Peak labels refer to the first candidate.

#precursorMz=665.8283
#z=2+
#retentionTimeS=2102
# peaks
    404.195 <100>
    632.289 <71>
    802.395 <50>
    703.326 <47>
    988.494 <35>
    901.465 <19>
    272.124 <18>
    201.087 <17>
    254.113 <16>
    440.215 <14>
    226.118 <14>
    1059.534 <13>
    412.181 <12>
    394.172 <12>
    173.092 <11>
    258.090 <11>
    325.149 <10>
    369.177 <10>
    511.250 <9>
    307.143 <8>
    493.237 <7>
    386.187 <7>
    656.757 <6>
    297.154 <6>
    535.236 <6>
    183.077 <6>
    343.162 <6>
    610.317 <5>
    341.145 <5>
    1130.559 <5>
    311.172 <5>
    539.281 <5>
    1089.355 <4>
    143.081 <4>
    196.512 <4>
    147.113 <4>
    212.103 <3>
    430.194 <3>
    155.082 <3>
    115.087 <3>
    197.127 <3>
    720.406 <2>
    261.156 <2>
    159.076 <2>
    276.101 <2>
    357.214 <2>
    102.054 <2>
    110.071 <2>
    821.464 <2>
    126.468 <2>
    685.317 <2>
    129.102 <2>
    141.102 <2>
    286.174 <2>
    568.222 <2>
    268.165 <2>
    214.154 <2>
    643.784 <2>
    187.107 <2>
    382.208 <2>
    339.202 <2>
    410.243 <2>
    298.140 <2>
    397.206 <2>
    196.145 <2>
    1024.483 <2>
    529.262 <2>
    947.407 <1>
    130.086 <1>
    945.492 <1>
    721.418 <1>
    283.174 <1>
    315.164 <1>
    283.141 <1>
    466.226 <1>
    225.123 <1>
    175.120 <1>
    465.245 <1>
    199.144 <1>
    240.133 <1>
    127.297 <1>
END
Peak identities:
y1: 147.113
y2: 307.143
y3: 404.195
y4: 535.236
y5: 632.289
y6: 703.326
y7: 802.395
y8: 901.465
y9: 988.494
y10: 1059.534
y11: 1130.559
b2: 201.087
b3: 272.124
b4: 343.162
b5: 430.194
b6: 529.262
y1-H2O: 129.102
y1-NH3: 130.086
y3-H2O: 386.187
b2-H2O: 183.077
b3-H2O: 254.113
b4-H2O: 325.149
b5-H2O: 412.181
b6-H2O: 511.250
b7-H2O: 610.317
a1: 102.054
a2: 173.092
a4: 315.164
internal-AA-CO: 115.087
internal-AA: 143.081
internal-AS: 159.076
internal-SV: 187.107
internal-VV: 199.144
internal-PC(cam): 258.090
internal-VAP: 268.165
internal-SVV: 286.174
internal-ASVV: 357.214
Top hit: EAAASVVAPMPC(cam)K, high
PTMs: carbamidomethylation on C12 | Elemental formula: C56H95N15O18S2 | Explained intensity: 78% | Bonds covered: 11 of 12 | Protein match: Uncharacterized protein (SMACR_01282, A0A8S8ZXI4) | Position in protein: 666-678 | Taxon: Sordaria macrospora | Observed mass: 1329.642 Da | Order not fixed by the main ion series: E1-A2

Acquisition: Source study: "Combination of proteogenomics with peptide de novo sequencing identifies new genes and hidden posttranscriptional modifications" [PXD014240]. Sample source (organism): Sordaria macrospora. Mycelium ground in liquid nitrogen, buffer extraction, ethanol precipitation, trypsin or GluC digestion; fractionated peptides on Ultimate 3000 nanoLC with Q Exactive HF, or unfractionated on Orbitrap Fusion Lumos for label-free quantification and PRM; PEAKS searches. The sample: strain: R19027 (wild type); genotype: wild type; genome: PRJNA391581; material: mycelium; time: 7 days; medium: BMM liquid medium; method: trypsin digestion, pH 8. Digested with trypsin.